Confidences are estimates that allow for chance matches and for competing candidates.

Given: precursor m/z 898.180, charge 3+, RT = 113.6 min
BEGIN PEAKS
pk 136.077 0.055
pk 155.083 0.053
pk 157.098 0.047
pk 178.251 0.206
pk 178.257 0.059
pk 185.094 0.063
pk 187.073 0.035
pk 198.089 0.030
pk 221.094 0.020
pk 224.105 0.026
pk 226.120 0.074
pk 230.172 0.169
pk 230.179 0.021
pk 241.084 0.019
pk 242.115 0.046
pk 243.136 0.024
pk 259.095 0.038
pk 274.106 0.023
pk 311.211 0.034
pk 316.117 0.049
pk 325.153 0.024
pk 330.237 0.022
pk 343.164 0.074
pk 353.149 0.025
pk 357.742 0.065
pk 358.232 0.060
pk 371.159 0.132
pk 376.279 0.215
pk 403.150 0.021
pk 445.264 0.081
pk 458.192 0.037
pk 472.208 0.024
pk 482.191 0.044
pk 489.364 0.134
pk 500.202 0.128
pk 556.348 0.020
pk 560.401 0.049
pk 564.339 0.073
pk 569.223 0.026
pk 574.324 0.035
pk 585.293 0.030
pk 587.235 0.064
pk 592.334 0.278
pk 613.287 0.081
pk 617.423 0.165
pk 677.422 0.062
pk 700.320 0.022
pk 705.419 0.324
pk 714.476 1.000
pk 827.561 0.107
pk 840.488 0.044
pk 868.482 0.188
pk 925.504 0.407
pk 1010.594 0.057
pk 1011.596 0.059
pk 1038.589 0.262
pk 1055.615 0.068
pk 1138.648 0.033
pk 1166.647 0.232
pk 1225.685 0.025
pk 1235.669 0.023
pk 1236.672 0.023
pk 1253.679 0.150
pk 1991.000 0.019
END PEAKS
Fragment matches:
y1 +K(tmt): 376.279
y2 +L: 489.364
y3 +A: 560.401
y4 +G: 617.423
y5 +P: 714.476
y5++: 357.742
y6 +I: 827.561
b1 +(tmt)-Q: 358.232
b2 +S: 445.264
b3 +F: 592.334
b4 +I: 705.419
b5 +Y: 868.482
b6 +G: 925.504
b7 +L: 1038.589
b8 +Q: 1166.647
b9 +S: 1253.679
b3-H2O: 574.324
b9-H2O: 1235.669
a1: 330.237
a3: 564.339
a4: 677.422
a5: 840.488
a7: 1010.594
a8: 1138.648
a9: 1225.685
int PG: 155.083
int SP-CO: 157.098
int SP: 185.094
int GE: 187.073
int YG: 221.094
int PSG-H2O: 224.105
int PGA: 226.120
int EE-H2O: 241.084
int PSG: 242.115
int EI: 243.136
int EE: 259.095
int SGE: 274.106
int GEE: 316.117
int PSGE: 371.159
int SGEE: 403.150
int PSGEE: 500.202
int PSGEEI: 613.287
immonium Y: 136.077
whole tag: 230.172
a7 M+1: 1011.596
b9-H2O M+1: 1236.672
What it could be:
- (tmt)-QSFIYGLQSPSGEEIIPGALK(tmt) (99%)
PTMs: a TMT 6/10/11-plex tag on the N-terminus and a TMT 6/10/11-plex tag on K21
Formula: C118[13C]8H200N26[15N]2O36
Matched intensity: 86%
Protein's organism: Desulfitobacterium hafniense

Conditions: The sample under study is from Desulfitobacterium hafniense DCB-2. The sample: strain: DCB-2; material: cells; extract: OFF-Gel peptide fraction; fraction: 02. The peptides result from digestion with trypsin. The mass spectrometer used was Orbitrap Fusion Lumos, with HCD as the fragmentation method.